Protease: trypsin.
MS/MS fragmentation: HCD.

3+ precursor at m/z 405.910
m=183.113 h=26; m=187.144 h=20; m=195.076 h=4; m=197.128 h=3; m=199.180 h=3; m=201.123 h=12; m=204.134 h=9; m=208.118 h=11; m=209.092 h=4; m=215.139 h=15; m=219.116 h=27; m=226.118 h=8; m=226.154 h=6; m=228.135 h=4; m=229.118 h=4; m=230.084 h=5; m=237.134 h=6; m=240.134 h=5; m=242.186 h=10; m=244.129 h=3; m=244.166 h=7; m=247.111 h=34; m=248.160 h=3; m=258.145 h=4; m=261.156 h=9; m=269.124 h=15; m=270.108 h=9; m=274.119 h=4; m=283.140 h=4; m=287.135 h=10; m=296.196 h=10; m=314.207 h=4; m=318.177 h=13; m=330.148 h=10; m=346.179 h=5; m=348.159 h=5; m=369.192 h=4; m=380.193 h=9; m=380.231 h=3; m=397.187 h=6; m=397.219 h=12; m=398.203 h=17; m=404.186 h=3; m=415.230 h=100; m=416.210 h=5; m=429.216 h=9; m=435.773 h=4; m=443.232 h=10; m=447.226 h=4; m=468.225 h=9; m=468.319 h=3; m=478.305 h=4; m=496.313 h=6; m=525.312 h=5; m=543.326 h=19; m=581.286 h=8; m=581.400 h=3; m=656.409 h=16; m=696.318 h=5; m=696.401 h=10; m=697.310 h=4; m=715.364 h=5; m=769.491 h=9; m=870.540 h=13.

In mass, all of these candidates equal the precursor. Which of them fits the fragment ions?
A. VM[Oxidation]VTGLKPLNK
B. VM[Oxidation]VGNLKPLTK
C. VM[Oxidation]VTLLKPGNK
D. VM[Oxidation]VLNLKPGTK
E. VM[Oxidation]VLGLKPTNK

Candidate C. Matches among the b and y ions: 7 for A, 5 for B, 12 for C, 5 for D and 5 for E.

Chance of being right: 0.99
Ion assignments: 261.16 = y_2; 318.18 = y_3; 415.23 = y_4; 208.12 = y_4(2+); 543.33 = y_5; 656.41 = y_6; 769.49 = y_7; 870.54 = y_8; 435.77 = y_8(2+); 247.11 = b_2; 346.18 = b_3; 447.23 = b_4; 244.13 = y_2-17; 397.22 = y_4-18; 398.20 = y_4-17; 183.11 = b_2-64; 429.22 = b_4-18; 496.31 = b_5-64; 219.12 = a_2; 187.14 = internal-TL-28; 197.13 = internal-TL-18; 201.12 = internal-VT; 215.14 = internal-TL; 226.15 = internal-KP; 242.19 = internal-LK; 269.12 = internal-PGN; 296.20 = internal-VTL-18; 314.21 = internal-VTL; 330.15 = internal-M[Oxidation]VT-18; 348.16 = internal-M[Oxidation]VT